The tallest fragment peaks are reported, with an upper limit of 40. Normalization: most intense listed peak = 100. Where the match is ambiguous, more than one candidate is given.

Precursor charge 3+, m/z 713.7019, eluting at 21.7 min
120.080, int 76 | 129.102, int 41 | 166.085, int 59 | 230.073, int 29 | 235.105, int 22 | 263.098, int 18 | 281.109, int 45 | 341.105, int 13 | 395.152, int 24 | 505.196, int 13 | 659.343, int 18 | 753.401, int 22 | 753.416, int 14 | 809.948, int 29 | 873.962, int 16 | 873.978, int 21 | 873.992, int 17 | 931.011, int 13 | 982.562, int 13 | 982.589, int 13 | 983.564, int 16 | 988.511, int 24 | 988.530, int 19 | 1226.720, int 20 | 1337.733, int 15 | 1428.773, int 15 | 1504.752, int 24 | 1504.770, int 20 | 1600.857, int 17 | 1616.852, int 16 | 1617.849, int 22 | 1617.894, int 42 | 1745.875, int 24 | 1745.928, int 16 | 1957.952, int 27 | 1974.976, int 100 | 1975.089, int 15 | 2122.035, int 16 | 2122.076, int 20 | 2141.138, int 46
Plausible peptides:
- NSKFHRVIKDFMIQGGDF (0.90)
Formula: C97H147N27O26S
Precursor mass error: +5.0 ppm
Backbone bonds with an ion: 5 of 17
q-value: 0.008
Measured neutral mass: 2138.084 Da
Order not fixed by the main ion series: N1-I8, K9-I13
Peaks accounted for:
120.08 imm F
166.09 y1
281.11 y2
230.07 GGD internal
395.15 y4
1617.85 b13 isotope
263.10 y2-H2O
1616.85 b13
982.56 b8
505.20 y5-H2O

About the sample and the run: This one is from Homo sapiens. There was no protease digestion in this experiment. MS instrument: TripleTOF 5600.